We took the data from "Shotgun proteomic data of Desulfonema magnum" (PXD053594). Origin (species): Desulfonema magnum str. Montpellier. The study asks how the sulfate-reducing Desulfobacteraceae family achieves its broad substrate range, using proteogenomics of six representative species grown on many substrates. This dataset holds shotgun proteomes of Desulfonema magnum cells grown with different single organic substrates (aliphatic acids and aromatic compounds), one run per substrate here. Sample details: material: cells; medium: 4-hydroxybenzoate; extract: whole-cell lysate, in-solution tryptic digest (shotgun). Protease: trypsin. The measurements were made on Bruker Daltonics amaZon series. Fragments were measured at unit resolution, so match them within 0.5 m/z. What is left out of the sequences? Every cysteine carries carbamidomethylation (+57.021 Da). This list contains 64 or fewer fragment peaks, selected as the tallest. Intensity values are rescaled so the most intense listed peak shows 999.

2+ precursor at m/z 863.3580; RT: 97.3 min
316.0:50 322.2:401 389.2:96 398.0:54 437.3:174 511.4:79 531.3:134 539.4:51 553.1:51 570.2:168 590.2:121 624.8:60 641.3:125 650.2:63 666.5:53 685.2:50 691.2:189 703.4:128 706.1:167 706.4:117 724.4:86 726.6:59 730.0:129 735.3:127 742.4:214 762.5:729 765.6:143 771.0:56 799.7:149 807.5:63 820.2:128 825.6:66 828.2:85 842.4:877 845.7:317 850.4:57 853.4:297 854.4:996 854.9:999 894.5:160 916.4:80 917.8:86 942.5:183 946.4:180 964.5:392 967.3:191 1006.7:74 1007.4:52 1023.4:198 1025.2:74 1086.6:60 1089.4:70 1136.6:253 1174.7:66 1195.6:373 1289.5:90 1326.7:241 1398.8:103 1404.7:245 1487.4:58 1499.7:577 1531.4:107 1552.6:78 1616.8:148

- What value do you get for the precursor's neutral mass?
  1724.701 Da; that is (m/z − 1.00728) times 2.

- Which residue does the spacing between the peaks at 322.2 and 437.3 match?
  The gap amounts to 115.1; the matching residue is aspartate (D) at residue mass 115.0.

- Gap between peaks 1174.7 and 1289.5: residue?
  Spacing 114.8 -> aspartate (D), residue mass 115.0.

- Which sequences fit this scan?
  AGEAAMGDCTPIDDFR (near certain)

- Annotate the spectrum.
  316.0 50 unknown
322.2 401 y2
389.2 96 unknown
398.0 54 unknown
437.3 174 y3
511.4 79 unknown
531.3 134 b6
539.4 51 unknown
553.1 51 unknown
570.2 168 b7-H2O
590.2 121 unknown
624.8 60 unknown
641.3 125 unknown
650.2 63 unknown
666.5 53 unknown
685.2 50 b8-H2O
691.2 189 unknown
703.4 128 b8
706.1 167 unknown
706.4 117 unknown
724.4 86 unknown
726.6 59 unknown
730.0 129 unknown
735.3 127 y13++
742.4 214 unknown
762.5 729 y6
765.6 143 unknown
771.0 56 unknown
799.7 149 y14++
807.5 63 unknown
820.2 128 unknown
825.6 66 unknown
828.2 85 y15++
842.4 877 unknown
845.7 317 unknown
850.4 57 unknown
853.4 297 unknown
854.4 996 precursor-H2O++
854.9 999 unknown
894.5 160 unknown
916.4 80 unknown
917.8 86 unknown
942.5 183 unknown
946.4 180 b10-H2O
964.5 392 b10
967.3 191 unknown
1006.7 74 y8-NH3
1007.4 52 unknown
1023.4 198 y8
1025.2 74 unknown
1086.6 60 unknown
1089.4 70 unknown
1136.6 253 unknown
1174.7 66 b12
1195.6 373 y10
1289.5 90 b13
1326.7 241 y11
1398.8 103 unknown
1404.7 245 b14
1487.4 58 unknown
1499.7 577 unknown
1531.4 107 unknown
1552.6 78 unknown
1616.8 148 unknown